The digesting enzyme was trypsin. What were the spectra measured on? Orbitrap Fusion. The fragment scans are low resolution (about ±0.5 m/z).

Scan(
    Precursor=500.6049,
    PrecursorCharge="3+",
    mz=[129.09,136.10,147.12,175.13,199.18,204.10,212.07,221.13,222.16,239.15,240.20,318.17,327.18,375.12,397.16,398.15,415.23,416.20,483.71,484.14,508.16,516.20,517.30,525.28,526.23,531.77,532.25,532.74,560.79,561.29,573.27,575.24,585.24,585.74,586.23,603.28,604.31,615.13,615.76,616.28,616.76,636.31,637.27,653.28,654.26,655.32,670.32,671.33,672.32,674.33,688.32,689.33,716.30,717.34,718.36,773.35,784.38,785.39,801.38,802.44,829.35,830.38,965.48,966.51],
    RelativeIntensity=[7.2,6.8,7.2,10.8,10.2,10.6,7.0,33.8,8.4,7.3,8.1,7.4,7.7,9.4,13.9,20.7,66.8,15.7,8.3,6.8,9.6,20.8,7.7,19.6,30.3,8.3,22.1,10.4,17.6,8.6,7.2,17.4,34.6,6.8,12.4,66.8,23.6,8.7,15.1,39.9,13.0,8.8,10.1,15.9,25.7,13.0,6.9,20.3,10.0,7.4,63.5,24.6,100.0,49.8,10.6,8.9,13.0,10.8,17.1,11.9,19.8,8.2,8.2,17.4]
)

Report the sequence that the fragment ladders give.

The precursor ion (m/z 500.6049, charge 3+) has a neutral mass of 1498.793 Da.

y series, read from the C-terminus, starting from water plus a proton (19.018):
y1 147.12: +128.10 = K/Q
y2 204.10: +56.98 = G
y3 318.17: +114.07 = N
y4 415.23: +97.06 = P
y6 671.33: +256.10 = perhaps K/Q + K/Q
y7 784.38: +113.05 = L/I
Mass difference, last y ion to MH+: 715.42 = residues left unassigned

b series from the N-terminal end, starting value H+ (1.007):
b(n) 516.20: +515.19 = residues left unassigned
b(n) 603.28: +87.08 = S
b(n) 716.30: +113.02 = L/I
b(n) 829.35: +113.05 = L/I

Sequence with mass gaps: (515.19 Da)SLL(256.10 Da)PNG(K/Q). I and L are not distinguished.

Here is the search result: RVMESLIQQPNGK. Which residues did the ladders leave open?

- RVME: calculated 515.253, observed 515.19
- QQ: calculated 256.117, observed 256.10
Peptide mass: 1498.793 Da (calculated).

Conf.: secure
Peak annotations:
m/z 716.30: b6
m/z 415.23: y4
m/z 603.28: b5
m/z 717.34: b6 M+1
m/z 585.24: b5-H2O
m/z 526.23: y5-NH3
m/z 654.26: y6-NH3
m/z 604.31: b5 M+1
m/z 516.20: b4
m/z 398.15: y4-NH3
m/z 671.33: y6
m/z 829.35: b7
m/z 525.28: y5-H2O
m/z 575.24: a5
m/z 966.51: y9-H2O
m/z 416.20: y4 M+1
m/z 397.16: y4-H2O
m/z 655.32: y6-NH3 M+1
m/z 784.38: y7
m/z 204.10: y2
m/z 830.38: b7 M+1
m/z 517.30: b4 M+1
m/z 327.18: y6-H2O++
m/z 318.17: y3
m/z 239.15: b2-NH3
m/z 147.12: y1